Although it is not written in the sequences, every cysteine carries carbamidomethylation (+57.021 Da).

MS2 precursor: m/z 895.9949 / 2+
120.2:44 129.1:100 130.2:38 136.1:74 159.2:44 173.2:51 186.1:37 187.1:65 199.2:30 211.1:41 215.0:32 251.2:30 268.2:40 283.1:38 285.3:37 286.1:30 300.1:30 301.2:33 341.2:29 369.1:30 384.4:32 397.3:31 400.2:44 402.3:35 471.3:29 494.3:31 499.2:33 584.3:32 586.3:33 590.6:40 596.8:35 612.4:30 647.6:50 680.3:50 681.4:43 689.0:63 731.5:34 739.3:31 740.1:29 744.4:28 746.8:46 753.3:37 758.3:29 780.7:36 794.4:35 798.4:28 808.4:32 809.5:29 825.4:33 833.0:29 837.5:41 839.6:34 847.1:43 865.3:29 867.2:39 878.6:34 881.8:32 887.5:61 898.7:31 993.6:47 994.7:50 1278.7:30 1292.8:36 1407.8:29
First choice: RREAPAPSSGTPIAVGPK
Assignment confidence: 99%
Other contenders: none
Modifications: none | Calculated mass: 1789.9799 Da | Bond coverage: 7 of 17 | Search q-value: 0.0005 | Protein: F-box and leucine-rich protein 22 (FBXL22, Q6P050) | Location: 127-144 | Organism: Homo sapiens | Observed mass: 1789.975 Da
Assignments: a1+ or y1-H2O+ at 129.1, y3-H2O+ at 283.1, a2+ at 285.3, y3+ at 301.2, y4+ at 400.2, y5+ at 471.3, y6+ at 584.3, y9+ at 839.6, b8+ at 865.3, y14+ at 1278.7

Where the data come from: The sample was sourced from Homo sapiens. Sample conditions: material: cerebrospinal fluid; time: first demyelinating attack. Protein cleavage by trypsin. Which instrument? Orbitrap Fusion. Expect fragment mass errors of up to 0.5 m/z.